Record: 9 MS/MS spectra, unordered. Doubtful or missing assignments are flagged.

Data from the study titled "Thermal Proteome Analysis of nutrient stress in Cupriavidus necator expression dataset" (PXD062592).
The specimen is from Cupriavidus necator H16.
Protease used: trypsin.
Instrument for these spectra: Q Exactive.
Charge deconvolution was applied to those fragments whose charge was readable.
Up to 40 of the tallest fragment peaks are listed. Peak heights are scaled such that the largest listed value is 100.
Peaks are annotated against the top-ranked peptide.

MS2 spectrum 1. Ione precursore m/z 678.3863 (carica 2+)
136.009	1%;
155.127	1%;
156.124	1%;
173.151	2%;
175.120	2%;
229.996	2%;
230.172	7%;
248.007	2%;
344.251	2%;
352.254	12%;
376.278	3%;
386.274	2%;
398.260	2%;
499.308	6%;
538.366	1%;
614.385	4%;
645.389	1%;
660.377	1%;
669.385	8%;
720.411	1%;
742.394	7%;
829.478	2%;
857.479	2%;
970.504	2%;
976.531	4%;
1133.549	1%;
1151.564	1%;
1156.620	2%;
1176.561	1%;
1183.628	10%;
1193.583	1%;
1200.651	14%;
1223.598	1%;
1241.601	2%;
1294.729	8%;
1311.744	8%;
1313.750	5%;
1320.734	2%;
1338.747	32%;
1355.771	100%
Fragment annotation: none made
Hits: unassigned

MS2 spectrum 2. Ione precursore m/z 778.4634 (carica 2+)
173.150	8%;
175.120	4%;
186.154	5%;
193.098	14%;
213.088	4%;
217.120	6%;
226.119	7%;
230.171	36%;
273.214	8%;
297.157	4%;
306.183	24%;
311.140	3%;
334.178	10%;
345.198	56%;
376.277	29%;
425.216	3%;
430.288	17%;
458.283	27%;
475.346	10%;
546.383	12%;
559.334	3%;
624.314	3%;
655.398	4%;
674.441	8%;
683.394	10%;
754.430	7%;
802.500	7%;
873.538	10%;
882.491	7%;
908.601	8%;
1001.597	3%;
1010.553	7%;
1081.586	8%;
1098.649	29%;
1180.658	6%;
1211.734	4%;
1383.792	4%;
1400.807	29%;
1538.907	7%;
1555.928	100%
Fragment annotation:
mz,ion
376.28,y1 +K[TMT6plex]
475.35,y2 +V
546.38,y3 +A
674.44,y4 +Q
802.50,y5 +Q
873.54,y6 +A
1001.60,y7 +Q
1098.65,y8 +P
1211.73,y9 +L
345.20,b1 +[TMT6plex]-D
458.28,b2 +L
683.39,b4 +PQ
754.43,b5 +A
882.49,b6 +Q
1010.55,b7 +Q
1081.59,b8 +A
1180.66,b9 +V
430.29,a2
655.40,a4
1555.93,precursor
226.12,int(PQ)
297.16,int(PQA)
425.22,int(PQAQ)
624.31,int(PQAQQA)
230.17,cleaved tag
Hits:
  [TMT6plex]-DLPQAQQAVK[TMT6plex]: confident, 99%
Taxon: Cupriavidus necator
Peptide ends: one end was not made by the enzyme

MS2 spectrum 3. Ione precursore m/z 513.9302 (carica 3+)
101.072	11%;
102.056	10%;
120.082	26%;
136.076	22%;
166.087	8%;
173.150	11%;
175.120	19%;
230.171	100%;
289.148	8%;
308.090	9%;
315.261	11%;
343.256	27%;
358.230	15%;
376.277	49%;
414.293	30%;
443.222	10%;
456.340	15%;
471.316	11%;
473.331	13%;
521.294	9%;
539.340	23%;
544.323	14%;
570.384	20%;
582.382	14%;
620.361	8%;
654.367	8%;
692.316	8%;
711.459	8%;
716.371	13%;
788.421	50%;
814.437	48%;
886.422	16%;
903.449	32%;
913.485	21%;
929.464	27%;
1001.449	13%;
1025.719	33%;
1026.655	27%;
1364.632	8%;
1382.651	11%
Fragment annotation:
mz,ion
376.28,y1 +K[TMT6plex]
539.34,y2 +Y
654.37,y3 +D
358.23,b1 +[TMT6plex]-Q
521.29,b2 +Y
620.36,b3 +V
886.42,b5 +ID[Cation:Ca]
1001.45,b6 +D
101.07,Q immonium
136.08,Y immonium
230.17,cleaved tag
Hits:
  [TMT6plex]-QYVIDDYK[TMT6plex] with a calcium ion in place of two protons (+37.947 Da); the site is not settled: probable, 90%
Taxon: Cupriavidus necator

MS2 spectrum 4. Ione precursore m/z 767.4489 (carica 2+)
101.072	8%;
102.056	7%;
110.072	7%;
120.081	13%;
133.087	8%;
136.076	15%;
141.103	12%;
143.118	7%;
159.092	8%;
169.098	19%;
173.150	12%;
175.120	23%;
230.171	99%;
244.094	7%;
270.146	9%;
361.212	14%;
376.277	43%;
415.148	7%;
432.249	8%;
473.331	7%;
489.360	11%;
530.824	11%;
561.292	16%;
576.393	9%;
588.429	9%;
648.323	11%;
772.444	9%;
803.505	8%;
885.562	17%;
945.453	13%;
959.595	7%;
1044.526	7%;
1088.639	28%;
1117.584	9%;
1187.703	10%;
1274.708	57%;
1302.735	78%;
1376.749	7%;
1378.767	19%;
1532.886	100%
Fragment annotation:
mz,ion
376.28,y1 +K[TMT6plex]
489.36,y2 +L
588.43,y3 +V
885.56,y6 +PAE
361.21,b1 +[TMT6plex]-M
432.25,b2 +A
561.29,b3 +E
648.32,b4 +S
945.45,b7 +PAE
1044.53,b8 +V
1532.89,precursor
102.06,E immonium
230.17,cleaved tag
Hits:
  [TMT6plex]-MAESPAEVLK[TMT6plex] selected as M+1: probable, 90%
Taxon: Cupriavidus necator

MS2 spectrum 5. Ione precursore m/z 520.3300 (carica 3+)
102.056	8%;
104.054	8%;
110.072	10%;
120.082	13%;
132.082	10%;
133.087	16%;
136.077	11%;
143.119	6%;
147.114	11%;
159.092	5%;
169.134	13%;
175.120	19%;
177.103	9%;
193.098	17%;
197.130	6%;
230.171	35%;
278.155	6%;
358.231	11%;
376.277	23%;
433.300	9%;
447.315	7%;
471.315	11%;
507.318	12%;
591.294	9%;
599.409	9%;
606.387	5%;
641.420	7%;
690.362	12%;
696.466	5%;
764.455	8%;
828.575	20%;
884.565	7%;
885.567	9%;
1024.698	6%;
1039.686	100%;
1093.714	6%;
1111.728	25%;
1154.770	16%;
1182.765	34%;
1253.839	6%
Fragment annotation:
mz,ion
376.28,y1 +K[TMT6plex]
507.32,y2 +M
606.39,y3 +V
764.46,y5 +SA
599.41,b4
696.47,b5 +P
104.05,M immonium
230.17,cleaved tag
Hits:
  GAIK[TMT6plex]PVSAVMK[TMT6plex]: probable, 90%
Taxon: Cupriavidus necator

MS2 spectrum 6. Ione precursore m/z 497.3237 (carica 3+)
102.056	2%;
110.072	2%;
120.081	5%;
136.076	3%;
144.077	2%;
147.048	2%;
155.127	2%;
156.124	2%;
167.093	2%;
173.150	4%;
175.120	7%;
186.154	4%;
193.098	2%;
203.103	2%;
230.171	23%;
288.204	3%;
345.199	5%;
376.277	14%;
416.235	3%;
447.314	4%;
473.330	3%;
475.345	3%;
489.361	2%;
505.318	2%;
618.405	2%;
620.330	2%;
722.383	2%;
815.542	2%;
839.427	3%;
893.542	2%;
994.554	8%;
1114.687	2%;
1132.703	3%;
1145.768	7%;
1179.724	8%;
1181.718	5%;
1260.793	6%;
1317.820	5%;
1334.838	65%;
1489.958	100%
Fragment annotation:
mz,ion
376.28,y1 +K[TMT6plex]
505.32,y2 +E
618.41,y3 +L
1145.77,y6 +AVK[TMT6plex]
345.20,b1 +[TMT6plex]-D
416.24,b2 +A
1114.69,b6
1489.96,precursor
102.06,E immonium
230.17,cleaved tag
Hits:
  [TMT6plex]-DAVK[TMT6plex]LEK[TMT6plex]: probable, 85%
  something else: unlikely, 15%
Taxon: Cupriavidus necator
Peptide ends: one end was not made by the enzyme

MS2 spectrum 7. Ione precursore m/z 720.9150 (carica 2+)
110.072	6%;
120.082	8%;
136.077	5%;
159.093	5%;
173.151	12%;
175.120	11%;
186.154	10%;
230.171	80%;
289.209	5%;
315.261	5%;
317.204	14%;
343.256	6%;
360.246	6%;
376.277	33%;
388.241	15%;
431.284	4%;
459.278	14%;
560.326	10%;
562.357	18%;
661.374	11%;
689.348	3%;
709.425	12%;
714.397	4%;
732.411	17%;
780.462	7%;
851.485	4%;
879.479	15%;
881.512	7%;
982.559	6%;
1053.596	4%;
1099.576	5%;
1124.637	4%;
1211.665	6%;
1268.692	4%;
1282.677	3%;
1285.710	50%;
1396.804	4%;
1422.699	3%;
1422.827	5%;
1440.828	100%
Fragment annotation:
mz,ion
376.28,y1 +K[TMT6plex]
562.36,y2 +W
709.43,y3 +F
780.46,y4 +A
881.51,y5 +T
982.56,y6 +T
1053.60,y7 +A
1124.64,y8 +A
317.20,b1 +[TMT6plex]-S
388.24,b2 +A
459.28,b3 +A
560.33,b4 +T
661.37,b5 +T
732.41,b6 +A
879.48,b7 +F
714.40,b6-H2O
289.21,a1
360.25,a2
431.28,a3
851.49,a7
1440.83,precursor
120.08,F immonium
159.09,W immonium
230.17,cleaved tag
Hits:
  [TMT6plex]-SAATTAFWK[TMT6plex]: confident, 99%
Taxon: Cupriavidus necator
Peptide ends: one end was not made by the enzyme

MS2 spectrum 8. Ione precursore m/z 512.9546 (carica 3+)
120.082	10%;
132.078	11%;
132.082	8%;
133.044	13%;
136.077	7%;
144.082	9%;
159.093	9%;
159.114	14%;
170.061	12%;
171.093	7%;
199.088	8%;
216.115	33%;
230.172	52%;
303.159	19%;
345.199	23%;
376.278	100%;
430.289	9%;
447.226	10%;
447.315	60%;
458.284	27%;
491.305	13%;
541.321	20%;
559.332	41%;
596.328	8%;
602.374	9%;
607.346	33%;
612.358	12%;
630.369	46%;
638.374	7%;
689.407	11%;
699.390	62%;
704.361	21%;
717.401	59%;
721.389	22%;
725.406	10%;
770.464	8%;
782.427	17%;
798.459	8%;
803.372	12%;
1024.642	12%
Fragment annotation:
mz,ion
376.28,y1 +K[TMT6plex]
447.32,y2 +A
607.35,y3 +C[Carbamidomethyl]
721.39,y4 +N
345.20,b1 +[TMT6plex]-D
458.28,b2 +I
559.33,b3 +T
630.37,b4 +A
717.40,b5 +S
704.36,y4-NH3
541.32,b3-H2O
612.36,b4-H2O
699.39,b5-H2O
798.46,b6-H2O
430.29,a2
602.37,a4
689.41,a5
133.04,C(cam) immonium
230.17,cleaved tag
Hits:
  [TMT6plex]-DITASVNC[Carbamidomethyl]AK[TMT6plex]: confident, 99%
Taxon: Gallus gallus
Peptide ends: one end was not made by the enzyme

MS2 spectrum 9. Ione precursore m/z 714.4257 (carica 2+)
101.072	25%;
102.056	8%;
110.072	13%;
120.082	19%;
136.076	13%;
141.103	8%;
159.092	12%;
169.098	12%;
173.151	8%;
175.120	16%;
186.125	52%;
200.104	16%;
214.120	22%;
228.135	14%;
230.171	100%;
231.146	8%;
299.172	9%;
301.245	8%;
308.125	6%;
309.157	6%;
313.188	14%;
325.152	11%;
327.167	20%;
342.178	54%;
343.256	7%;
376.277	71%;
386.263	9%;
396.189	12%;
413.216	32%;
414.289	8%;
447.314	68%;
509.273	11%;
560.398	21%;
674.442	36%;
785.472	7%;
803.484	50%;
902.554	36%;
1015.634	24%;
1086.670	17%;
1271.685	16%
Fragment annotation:
mz,ion
376.28,y1 +K[TMT6plex]
447.31,y2 +A
560.40,y3 +L
674.44,y4 +N
803.48,y5 +E
902.55,y6 +V
1015.63,y7 +L
1086.67,y8 +A
214.12,b2 +NV
342.18,b3 +Q
413.22,b4 +A
785.47,y5-H2O
325.15,b3-NH3
396.19,b4-NH3
509.27,b5-NH3
186.13,a2
200.10,int(QA)
228.14,int(VQ)
299.17,int(VQA)
313.19,int(QAL)
101.07,Q immonium
102.06,E immonium
230.17,cleaved tag
Hits:
  NVQALVENLAK[TMT6plex]: confident, 99%
Taxon: Cupriavidus necator